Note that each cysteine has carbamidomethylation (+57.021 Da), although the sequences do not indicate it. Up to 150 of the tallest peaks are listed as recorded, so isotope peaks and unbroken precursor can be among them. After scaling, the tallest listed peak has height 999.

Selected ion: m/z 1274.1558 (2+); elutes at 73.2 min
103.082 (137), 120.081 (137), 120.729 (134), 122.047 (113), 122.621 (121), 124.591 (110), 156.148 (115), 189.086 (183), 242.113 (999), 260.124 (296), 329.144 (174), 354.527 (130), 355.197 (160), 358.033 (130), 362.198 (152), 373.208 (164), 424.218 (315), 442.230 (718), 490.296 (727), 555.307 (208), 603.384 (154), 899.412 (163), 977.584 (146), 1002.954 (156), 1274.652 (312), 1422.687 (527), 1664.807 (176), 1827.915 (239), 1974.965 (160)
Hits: {"STAISLFYELSENDLNFIKQSK": "high"}
Modifications: none
Mass error: +2.6 ppm
Explained intensity: 61%
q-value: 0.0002
Species: Homo sapiens
Measured neutral mass: 2546.297 Da
Annotation:
  120.081 F immonium
  189.086 b2
  242.113 b3-H2O
  260.124 b3
  355.197 b4-H2O
  362.198 y3
  373.208 b4
  442.230 b5-H2O
  490.296 y4
  555.307 b6-H2O
  603.384 y5
  977.584 y8
  1827.915 y15
  1974.965 y16

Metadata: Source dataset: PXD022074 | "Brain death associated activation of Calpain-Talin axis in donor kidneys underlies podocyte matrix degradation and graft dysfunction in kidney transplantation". Organism of origin: Homo sapiens. Conditions of this sample: run type: fraction series; material: kidney cortex biopsy, pooled; fraction: gel slice 08. Cleaved with trypsin. MS instrument: Q Exactive HF.